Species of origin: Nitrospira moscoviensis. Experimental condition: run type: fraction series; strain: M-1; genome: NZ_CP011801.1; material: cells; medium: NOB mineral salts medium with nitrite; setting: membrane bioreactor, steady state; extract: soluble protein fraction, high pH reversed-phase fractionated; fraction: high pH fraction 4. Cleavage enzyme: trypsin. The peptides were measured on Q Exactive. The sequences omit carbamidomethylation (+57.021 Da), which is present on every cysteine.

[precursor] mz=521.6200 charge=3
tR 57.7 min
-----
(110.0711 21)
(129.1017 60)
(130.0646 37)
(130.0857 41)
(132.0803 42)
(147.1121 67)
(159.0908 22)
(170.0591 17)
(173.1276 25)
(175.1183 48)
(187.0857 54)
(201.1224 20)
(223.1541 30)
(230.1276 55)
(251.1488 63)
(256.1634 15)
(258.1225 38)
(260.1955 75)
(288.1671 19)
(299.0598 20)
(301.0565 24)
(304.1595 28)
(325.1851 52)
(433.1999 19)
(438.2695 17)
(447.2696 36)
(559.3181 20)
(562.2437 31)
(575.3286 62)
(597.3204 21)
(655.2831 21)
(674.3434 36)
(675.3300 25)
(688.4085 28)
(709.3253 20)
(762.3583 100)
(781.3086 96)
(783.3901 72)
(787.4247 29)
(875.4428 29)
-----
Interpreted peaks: y1 at 175.1183; y2 at 304.1595; y3 at 433.1999; y4 at 562.2437; y5 at 675.3300; y6 at 762.3583; y7 at 875.4428; b2 at 251.1488; b4 at 447.2696; b5 at 575.3286; b5(2+) at 288.1671; b6 at 688.4085; a2 at 223.1541; internal PVQ at 325.1851; internal IPVQ at 438.2695; imm H at 110.0711
Peptide: HIPVQIISLEEER 0.99
Mods: none
Calculated monoisotopic mass: 1561.8464 Da
Intensity explained: 40%
Cleavages seen: 10 of 12
Source protein: histidine kinase (NITMOv2_2703, A0A0K2GE31)
Protein positions: 1784-1796
Measured neutral mass: 1561.838 Da
Residues the ladder does not order: H1-I2, P3-V4